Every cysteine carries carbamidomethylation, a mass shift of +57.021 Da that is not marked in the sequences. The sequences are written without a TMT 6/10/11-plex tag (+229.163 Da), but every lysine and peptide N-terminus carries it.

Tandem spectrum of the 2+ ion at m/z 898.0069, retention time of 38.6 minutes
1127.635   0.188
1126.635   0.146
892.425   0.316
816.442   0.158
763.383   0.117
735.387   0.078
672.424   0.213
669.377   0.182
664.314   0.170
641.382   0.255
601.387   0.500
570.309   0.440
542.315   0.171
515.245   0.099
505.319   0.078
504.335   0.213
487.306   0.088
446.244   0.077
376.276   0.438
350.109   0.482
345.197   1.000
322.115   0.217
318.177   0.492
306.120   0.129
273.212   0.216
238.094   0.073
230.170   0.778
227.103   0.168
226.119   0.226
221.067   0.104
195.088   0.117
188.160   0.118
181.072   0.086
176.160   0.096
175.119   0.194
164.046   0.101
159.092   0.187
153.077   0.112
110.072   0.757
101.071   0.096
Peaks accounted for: y1 +K 376.28, y2 +Q 504.34, y3 +P 601.39, y4 +A 672.42, y8 1126.64, b1 +D 345.20, b3 +PQ 570.31, b4 +V 669.38, y2-NH3 487.31, a3 542.32, a4 641.38, Q immonium 101.07, whole tag 230.17, y8 isotope 1127.64
Candidates, best first:
1. DPQVPEVEAPQK - 99%
Modified residues: only the fixed ones
Formula: C74[13C]8H133N17[15N]2O25
Precursor mass error: +3.5 ppm
Bonds covered: 7 of 11
Protein: Microtubule-associated protein (Map4, A0A0G2JFH2)
Protein positions: 1029-1040
Measured neutral mass: 1793.999 Da

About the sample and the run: The specimen is from Mus musculus. Recorded for this sample: strain: C57BL/6 background; material: tibialis anterior muscle; health: mixed: healthy and Duchenne muscular dystrophy models; time: 80 weeks of age; multiplexed genotypes: wild type, mdx, mdx52 (3 mice each); fraction: IEF fraction 21. Proteolytic enzyme: trypsin. Note that the data were acquired on Q Exactive with HCD fragmentation.